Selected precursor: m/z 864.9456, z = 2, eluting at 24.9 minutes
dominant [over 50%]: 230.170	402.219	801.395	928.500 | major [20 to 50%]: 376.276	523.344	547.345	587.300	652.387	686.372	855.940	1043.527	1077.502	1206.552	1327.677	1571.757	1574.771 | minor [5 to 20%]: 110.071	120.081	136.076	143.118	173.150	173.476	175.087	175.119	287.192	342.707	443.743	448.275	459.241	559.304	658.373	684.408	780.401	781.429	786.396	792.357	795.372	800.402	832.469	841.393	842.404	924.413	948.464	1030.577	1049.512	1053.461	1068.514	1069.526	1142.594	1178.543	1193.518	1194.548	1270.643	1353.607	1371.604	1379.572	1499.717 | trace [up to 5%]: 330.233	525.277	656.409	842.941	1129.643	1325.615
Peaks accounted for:
  376.276 y1 +K[+229.1629]
  523.344 y2 +F
  652.387 y3 +E
  781.429 y4 +E
  928.500 y5 +F
  1043.527 y6 +D
  1142.594 y7 +V
  1270.643 y8 +Q
  1327.677 y9 +G
  287.192 b1 +[+229.1629]-G
  402.219 b2 +D
  459.241 b3 +G
  587.300 b4 +Q
  686.372 b5 +V
  801.395 b6 +D
  948.464 b7 +F
  1077.502 b8 +E
  1206.552 b9 +E
  1353.607 b10 +F
  559.304 a4
  658.373 a5
  1049.512 a8
  1325.615 a10
  855.940 parent-H2O++
  120.081 Imm-F
  230.170 tag ion
Peptide call: [+229.1629]-GDGQVDFEEFK[+229.1629]
Certainty: 99%
Modifications: a TMT 6/10/11-plex tag on the N-terminus and a TMT 6/10/11-plex tag on K11 | Formula: C72[13C]8H119N15[15N]2O25 | Monoisotopic mass: 1727.8772 Da | Precursor error: -0.3 ppm | Explained intensity: 70% | Protein: EF-hand domain-containing protein (CHLRE_03g197500v5, A0A2K3DYQ5) | Location: 289-299 | Protein's organism: Chlamydomonas reinhardtii | Measured neutral mass: 1727.877 Da | Residues the ladder does not order: none

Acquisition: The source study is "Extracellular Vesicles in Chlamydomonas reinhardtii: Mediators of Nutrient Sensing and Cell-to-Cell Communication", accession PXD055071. organism=Chlamydomonas reinhardtii. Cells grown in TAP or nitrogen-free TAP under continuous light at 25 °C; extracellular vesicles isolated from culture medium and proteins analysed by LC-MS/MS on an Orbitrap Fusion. Sample conditions: material: extracellular vesicles from culture medium. The protease here was trypsin. Acquisition: HCD on Orbitrap Fusion.